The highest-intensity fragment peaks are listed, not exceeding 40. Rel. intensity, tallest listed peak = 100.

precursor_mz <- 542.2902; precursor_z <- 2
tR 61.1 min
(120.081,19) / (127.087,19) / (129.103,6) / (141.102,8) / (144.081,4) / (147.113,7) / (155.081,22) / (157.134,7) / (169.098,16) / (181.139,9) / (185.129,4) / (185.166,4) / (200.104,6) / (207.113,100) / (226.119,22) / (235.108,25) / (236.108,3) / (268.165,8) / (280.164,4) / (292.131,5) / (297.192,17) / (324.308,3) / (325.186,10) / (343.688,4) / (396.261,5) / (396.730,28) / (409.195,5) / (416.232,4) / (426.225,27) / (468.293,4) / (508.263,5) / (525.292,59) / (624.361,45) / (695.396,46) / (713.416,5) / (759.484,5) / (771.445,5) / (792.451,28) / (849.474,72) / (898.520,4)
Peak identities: y_1 = 181.139, y_3 = 426.225, y_4 = 525.292, y_5 = 624.361, y_6 = 695.396, y_7 = 792.451, y_7^2+ = 396.730, y_8 = 849.474, b_2 = 235.108, b_3 = 292.131, y_3-NH3 = 409.195, y_4-NH3 = 508.263, a_2 = 207.113, GP-CO internal = 127.087, PA-CO internal = 141.102, GP internal = 155.081, PA internal = 169.098, GPA internal = 226.119, PAV internal = 268.165, GPAV internal = 325.186, immonium F = 120.081
Hits:
1. SFGPAVVMNR(+6), 99%
Molecular formula: C41[13C]6H76N14O13S | Precursor mass error: +1.9 ppm | Intensity explained: 85% | Bond coverage: 7 of 9 | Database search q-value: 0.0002 | Organism: Homo sapiens | Observed mass: 1082.566 Da

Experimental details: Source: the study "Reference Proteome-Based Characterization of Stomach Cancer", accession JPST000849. The sample material stems from Homo sapiens. The digestion used trypsin. MS/MS on Q Exactive, fragmentation by HCD.